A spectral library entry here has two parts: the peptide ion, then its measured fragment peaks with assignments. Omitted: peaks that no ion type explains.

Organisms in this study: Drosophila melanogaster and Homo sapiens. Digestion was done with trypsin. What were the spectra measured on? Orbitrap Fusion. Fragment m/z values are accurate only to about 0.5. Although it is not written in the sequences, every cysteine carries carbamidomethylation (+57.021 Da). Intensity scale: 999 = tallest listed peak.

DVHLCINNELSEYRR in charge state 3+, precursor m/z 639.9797
[
ion 110.2: 160 = imm H
ion 136.1: 84 = imm Y
ion 175.1: 139 = y1
ion 187.1: 205 = a2
ion 215.1: 50 = b2
ion 334.2: 91 = b3-H2O
ion 352.1: 334 = b3
ion 353.2: 44 = b3 13C
ion 412.2: 102 = y6(2+)
ion 465.1: 62 = b4
ion 494.2: 49 = y3
ion 523.2: 246 = y12(3+)
ion 534.2: 88 = y8(2+)
ion 568.7: 995 = y13(3+)
ion 625.2: 48 = b5
ion 634.4: 86 = parent-H2O(3+)
ion 647.3: 182 = y10(2+)
ion 710.3: 83 = y5
ion 711.2: 47 = y5 13C
ion 718.5: 82 = y11-H2O(2+)
ion 727.4: 822 = y11(2+)
ion 738.2: 61 = b6
ion 783.9: 999 = y12(2+)
ion 794.3: 93 = b13(2+)
ion 823.4: 55 = y6
ion 852.5: 262 = b7 or y13(2+)
ion 863.3: 125 = b14-H2O(2+)
]
Posterior probability: 99%

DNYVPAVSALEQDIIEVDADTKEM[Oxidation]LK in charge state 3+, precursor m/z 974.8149
[
ion 136.0: 230 = imm Y
ion 202.1: 35 = a2
ion 230.0: 999 = b2
ion 365.1: 177 = a3
ion 376.0: 35 = b3-NH3
ion 393.1: 851 = b3
ion 394.2: 194 = b3 13C
ion 407.1: 41 = y3
ion 475.1: 43 = b4-NH3
ion 492.1: 159 = b4
ion 493.1: 51 = b4 13C
ion 536.2: 34 = y4
ion 664.3: 31 = y5
ion 765.3: 70 = y6
ion 766.3: 43 = y6 13C
ion 811.3: 212 = y22(3+)
ion 880.3: 34 = y7
ion 951.4: 76 = y8
ion 1066.4: 101 = y9
ion 1067.3: 41 = y9 13C
ion 1082.7: 225 = y19(2+)
ion 1132.1: 59 = y20(2+)
ion 1165.5: 40 = y10
ion 1166.4: 37 = y10 13C
ion 1167.6: 40 = y21(2+)
ion 1216.3: 487 = y22(2+)
ion 1294.5: 33 = y11
]
Posterior probability: 99%

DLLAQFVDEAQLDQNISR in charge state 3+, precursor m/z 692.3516
[
ion 120.0: 135 = imm F
ion 175.1: 135 = y1
ion 201.1: 833 = a2
ion 229.1: 704 = b2
ion 245.1: 226 = y4(2+) or y2-NH3
ion 262.1: 406 = y2
ion 342.1: 430 = b3
ion 357.1: 88 = y3-H2O
ion 375.1: 197 = y3
ion 376.2: 47 = y3 13C
ion 413.2: 198 = b4
ion 471.2: 52 = y4-H2O
ion 472.1: 89 = y4-NH3
ion 487.1: 50 = y8(2+)
ion 489.2: 268 = y4
ion 516.2: 46 = b9(2+)
ion 541.2: 93 = b5
ion 600.3: 193 = y5-NH3
ion 601.2: 76 = y5-NH3 13C
ion 617.2: 452 = y5
ion 618.2: 193 = y5 13C
ion 670.3: 51 = b6-H2O
ion 688.2: 211 = b6
ion 689.2: 66 = b6 13C
ion 732.2: 999 = y6
ion 733.2: 406 = y6 13C
ion 787.3: 112 = b7
ion 788.1: 51 = b7 13C
ion 823.0: 107 = y14-H2O(2+)
ion 828.3: 100 = y7-NH3
ion 845.3: 666 = y7
ion 846.3: 408 = y7 13C
ion 956.4: 150 = y8-NH3
ion 957.3: 71 = y8-NH3 13C
ion 973.3: 330 = y8
ion 974.3: 219 = y8 13C
ion 1031.3: 111 = b9
ion 1044.3: 197 = y9
ion 1045.4: 96 = y9 13C
]
Posterior probability: 99%

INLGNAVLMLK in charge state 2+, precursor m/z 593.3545
[
ion 129.1: 116 = y1-H2O
ion 147.1: 157 = y1
ion 200.1: 293 = a2
ion 211.1: 216 = b2-NH3
ion 228.1: 999 = b2
ion 243.1: 37 = y2-NH3
ion 260.1: 169 = y2
ion 323.2: 28 = b3-H2O
ion 324.1: 34 = b3-NH3
ion 341.2: 71 = b3
ion 381.2: 76 = b4-NH3
ion 391.2: 226 = y3
ion 392.2: 47 = y3 13C
ion 398.2: 37 = b4
ion 494.1: 27 = b5-H2O
ion 504.3: 250 = y4
ion 505.3: 72 = y4 13C
ion 566.3: 85 = b6-NH3
ion 583.3: 32 = b6
ion 603.3: 188 = y5
ion 604.2: 59 = y5 13C
ion 665.3: 55 = b7-NH3
ion 674.3: 175 = y6
ion 675.3: 40 = y6 13C
ion 682.2: 83 = b7
ion 788.4: 180 = y7
ion 789.3: 67 = y7 13C
ion 845.4: 780 = y8
ion 846.4: 280 = y8 13C
ion 958.5: 577 = y9
ion 959.4: 261 = y9 13C
ion 1055.5: 59 = y10-NH3
ion 1056.4: 35 = y10-NH3 13C
ion 1072.5: 249 = y10
ion 1073.5: 130 = y10 13C
]
Posterior probability: 99%

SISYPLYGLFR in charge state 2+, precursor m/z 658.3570
[
ion 120.1: 57 = imm F
ion 136.1: 207 = imm Y
ion 157.1: 21 = y1-H2O
ion 173.1: 878 = a2
ion 175.1: 112 = y1
ion 183.1: 101 = b2-H2O
ion 201.1: 330 = b2
ion 270.2: 321 = b3-H2O
ion 288.2: 239 = b3
ion 322.2: 27 = y2
ion 423.1: 38 = a4
ion 433.3: 320 = y7(2+)
ion 492.2: 127 = y4
ion 493.2: 41 = y4 13C
ion 655.3: 177 = y5
ion 656.3: 84 = y5 13C
ion 768.3: 78 = y6
ion 769.3: 49 = y6 13C
ion 848.4: 34 = y7-NH3
ion 865.4: 999 = y7
ion 866.4: 701 = y7 13C
ion 1028.5: 110 = y8
ion 1029.4: 88 = y8 13C
ion 1115.5: 387 = y9
]
Posterior probability: 99%